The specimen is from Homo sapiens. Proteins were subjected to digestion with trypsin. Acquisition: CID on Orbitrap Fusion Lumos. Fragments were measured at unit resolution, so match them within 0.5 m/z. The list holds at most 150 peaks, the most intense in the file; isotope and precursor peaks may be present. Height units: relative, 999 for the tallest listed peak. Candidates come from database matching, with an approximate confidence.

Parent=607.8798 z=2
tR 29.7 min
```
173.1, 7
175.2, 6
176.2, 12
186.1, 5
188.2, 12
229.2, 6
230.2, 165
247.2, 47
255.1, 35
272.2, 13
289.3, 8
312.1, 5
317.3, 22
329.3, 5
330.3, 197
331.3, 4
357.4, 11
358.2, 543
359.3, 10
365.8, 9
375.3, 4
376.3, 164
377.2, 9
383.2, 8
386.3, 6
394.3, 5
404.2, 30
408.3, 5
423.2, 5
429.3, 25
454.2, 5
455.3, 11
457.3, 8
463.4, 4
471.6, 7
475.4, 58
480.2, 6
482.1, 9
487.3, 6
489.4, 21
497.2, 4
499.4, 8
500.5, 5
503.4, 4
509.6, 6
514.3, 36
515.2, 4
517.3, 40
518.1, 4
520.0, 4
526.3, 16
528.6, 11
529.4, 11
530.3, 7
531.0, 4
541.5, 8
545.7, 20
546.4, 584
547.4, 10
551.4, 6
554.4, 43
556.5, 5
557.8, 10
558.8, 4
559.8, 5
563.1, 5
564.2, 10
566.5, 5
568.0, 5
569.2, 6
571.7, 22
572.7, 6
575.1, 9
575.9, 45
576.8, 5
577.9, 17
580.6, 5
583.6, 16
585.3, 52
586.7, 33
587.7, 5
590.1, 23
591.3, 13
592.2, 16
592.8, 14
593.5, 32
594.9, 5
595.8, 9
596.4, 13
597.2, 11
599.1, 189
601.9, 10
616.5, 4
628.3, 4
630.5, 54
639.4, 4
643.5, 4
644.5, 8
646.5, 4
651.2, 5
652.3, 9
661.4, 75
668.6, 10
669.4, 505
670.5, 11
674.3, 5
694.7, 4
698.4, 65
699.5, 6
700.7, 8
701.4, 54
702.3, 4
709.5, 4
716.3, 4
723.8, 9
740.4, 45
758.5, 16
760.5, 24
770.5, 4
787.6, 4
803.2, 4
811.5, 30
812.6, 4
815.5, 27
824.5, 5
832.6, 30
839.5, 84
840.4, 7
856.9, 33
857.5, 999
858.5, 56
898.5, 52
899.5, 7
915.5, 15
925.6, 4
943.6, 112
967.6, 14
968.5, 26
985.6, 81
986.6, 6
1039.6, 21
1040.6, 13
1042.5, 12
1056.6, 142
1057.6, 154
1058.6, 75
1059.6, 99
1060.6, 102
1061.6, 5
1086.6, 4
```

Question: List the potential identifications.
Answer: (tmt)-QPVDAVK(tmt) (very strong, 99%)

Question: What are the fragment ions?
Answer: 330.3 a1+, 358.2 b1+, 359.3 b1+ M+1, 376.3 y1+, 377.2 y1+ M+1, 429.3 y6++, 475.4 y2+, 546.4 y3+, 547.4 y3+ M+1, 554.4 b3+, 599.1 prec-H2O++, 661.4 y4+, 669.4 b4+, 670.5 b4+ M+1, 740.4 b5+, 760.5 y5+, 811.5 a6+, 839.5 b6+, 840.4 b6+ M+1, 857.5 y6+, 858.5 y6+ M+1

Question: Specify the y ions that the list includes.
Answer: y1, y2, y3, y4, y5 and y6.

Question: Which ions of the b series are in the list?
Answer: b1, b3, b4, b5 and b6.

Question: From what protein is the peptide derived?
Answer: Bromodomain-containing protein 4 (BRD4, O60885), residues 85 to 91; number of other genes with the same peptide: 1.

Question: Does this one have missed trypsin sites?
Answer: None were missed.